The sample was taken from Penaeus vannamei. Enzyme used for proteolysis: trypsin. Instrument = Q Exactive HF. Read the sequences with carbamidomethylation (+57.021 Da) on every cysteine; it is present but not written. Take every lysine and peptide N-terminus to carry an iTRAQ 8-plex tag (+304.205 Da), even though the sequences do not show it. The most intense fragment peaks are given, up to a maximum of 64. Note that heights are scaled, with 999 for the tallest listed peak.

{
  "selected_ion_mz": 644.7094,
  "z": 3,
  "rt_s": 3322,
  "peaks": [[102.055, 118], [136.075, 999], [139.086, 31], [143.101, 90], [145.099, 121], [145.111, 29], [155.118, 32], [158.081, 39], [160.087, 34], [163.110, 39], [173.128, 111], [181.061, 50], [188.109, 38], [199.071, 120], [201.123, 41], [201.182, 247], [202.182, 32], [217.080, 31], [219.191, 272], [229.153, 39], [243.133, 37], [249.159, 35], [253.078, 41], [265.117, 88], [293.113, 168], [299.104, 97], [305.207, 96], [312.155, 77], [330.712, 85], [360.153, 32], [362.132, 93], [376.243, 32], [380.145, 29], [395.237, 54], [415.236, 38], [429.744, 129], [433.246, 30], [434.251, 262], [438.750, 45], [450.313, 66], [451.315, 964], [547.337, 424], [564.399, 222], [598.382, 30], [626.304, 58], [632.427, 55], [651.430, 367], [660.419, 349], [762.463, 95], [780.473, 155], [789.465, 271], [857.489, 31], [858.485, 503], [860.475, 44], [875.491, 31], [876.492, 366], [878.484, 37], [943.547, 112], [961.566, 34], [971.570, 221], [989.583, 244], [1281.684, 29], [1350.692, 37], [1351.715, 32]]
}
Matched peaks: 102.055 E immonium; 136.075 Y immonium; 173.128 SL-28 internal; 199.071 ES-18 internal; 201.123 SL internal; 217.080 ES internal; 243.133 LE internal; 265.117 YE-28 internal; 293.113 YE internal; 362.132 YES-18 internal; 380.145 YES internal; 434.251 b1; 451.315 y1; 547.337 b2; 564.399 y2; 632.427 a3; 651.430 y3; 660.419 b3; 762.463 y4-18; 780.473 y4; 789.465 b4; 858.485 b5-18; 876.492 b5; 971.570 b6-18; 989.583 b6; 1281.684 b8; 1350.692 b9-18
Proposed peptides:
* ELLESLYESIK (firm, 99%)
Molecular formula: C74[13C]14H146N18[15N]2O27
Calculated mass: 1931.1077 Da
Intensity explained: 73%
Protein: Putative cytohesin-1-like (C7M84_006721, A0A3R7QCX5)
Location: 223-233